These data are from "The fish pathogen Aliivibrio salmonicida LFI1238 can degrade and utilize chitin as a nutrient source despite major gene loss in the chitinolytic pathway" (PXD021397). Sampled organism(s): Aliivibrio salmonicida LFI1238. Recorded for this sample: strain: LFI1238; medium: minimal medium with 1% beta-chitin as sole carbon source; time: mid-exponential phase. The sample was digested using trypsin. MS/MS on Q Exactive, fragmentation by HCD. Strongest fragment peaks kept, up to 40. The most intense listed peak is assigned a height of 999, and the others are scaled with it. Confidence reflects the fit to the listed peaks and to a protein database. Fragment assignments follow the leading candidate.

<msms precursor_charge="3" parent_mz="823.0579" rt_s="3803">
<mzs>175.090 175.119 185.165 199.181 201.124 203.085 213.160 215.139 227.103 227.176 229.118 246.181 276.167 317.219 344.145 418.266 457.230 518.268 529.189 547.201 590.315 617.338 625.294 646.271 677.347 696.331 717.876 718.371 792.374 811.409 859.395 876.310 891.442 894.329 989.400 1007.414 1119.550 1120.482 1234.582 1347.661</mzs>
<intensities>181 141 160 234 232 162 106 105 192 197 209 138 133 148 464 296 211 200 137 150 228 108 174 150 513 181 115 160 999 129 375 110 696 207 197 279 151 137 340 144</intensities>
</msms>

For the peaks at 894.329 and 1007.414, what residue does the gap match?
The interval measures 113.085 and matches leucine or isoleucine (L/I), residue mass 113.084.

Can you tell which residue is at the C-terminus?
K = lysine.

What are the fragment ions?
175.090 = a2, 185.165 = LV-CO internal, 199.181 = II-CO internal, 201.124 = y4-NH3(2+), 203.085 = b2, 213.160 = LV internal, 227.176 = II internal, 229.118 = ID internal, 246.181 = y2, 317.219 = y3, 344.145 = IDD internal, 418.266 = y4, 457.230 = IIDD internal, 590.315 = y6, 677.347 = y7, 792.374 = y8, 891.442 = y9, 894.329 = b9, 989.400 = b10-H2O, 1007.414 = b10, 1119.550 = y11, 1234.582 = y12, 1347.661 = y13

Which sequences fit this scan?
AMEGDGEGFIIIDDLVDSGDTAVK (99%)